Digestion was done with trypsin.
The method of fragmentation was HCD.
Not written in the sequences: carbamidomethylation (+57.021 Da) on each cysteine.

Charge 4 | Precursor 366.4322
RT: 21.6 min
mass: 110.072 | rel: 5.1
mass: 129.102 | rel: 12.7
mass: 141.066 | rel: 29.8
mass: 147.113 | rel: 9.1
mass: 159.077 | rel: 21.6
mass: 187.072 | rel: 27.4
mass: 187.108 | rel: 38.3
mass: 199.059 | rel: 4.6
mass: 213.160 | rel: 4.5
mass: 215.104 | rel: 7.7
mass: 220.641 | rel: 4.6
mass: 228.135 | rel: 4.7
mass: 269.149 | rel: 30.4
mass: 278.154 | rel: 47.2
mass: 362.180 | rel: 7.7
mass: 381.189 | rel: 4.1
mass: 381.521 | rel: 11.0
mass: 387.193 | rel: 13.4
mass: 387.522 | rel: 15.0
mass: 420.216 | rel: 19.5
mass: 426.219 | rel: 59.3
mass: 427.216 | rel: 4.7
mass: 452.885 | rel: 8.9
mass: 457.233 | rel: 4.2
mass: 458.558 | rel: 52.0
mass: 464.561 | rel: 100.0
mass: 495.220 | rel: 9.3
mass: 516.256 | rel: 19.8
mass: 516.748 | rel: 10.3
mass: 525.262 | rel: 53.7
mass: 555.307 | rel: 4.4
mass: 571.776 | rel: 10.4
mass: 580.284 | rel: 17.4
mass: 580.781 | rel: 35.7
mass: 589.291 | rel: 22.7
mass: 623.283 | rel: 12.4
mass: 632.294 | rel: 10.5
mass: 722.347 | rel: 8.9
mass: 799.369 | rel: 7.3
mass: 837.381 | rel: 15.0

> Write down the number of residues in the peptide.
The peptide is 12 residues long.

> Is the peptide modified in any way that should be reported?
No, none to report.

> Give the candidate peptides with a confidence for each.
1. ADVQHLEDDRHK: 99%

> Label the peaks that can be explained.
110.072 [imm. H]; 129.102 [y1-18]; 147.113 [y1]; 159.077 [a2]; 187.072 [b2]; 187.108 [internal-DV-28]; 215.104 [internal-DV]; 220.641 [y3(2+)]; 228.135 [internal-VQ]; 269.149 [y4-18(2+)]; 278.154 [y4(2+)]; 362.180 [p-17(4+)]; 426.219 [y10(3+)]; 464.561 [y11(3+)]; 495.220 [internal-HLED]; 516.256 [y8-18(2+)]; 516.748 [y8-17(2+)]; 525.262 [y8(2+)]; 555.307 [y4]; 580.284 [y9-18(2+)]; 580.781 [y9-17(2+)]; 589.291 [y9(2+)]; 799.369 [y6]

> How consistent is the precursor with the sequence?
Error in ppm: +2.5 (calculated m/z 366.4313).

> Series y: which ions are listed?
y1, y3, y4, y6, y8, y9, y10 and y11.

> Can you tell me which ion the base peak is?
The ion at m/z 464.561 is y11(3+), corresponding to the last 11 residues (DVQHLEDDRHK), charge 3+.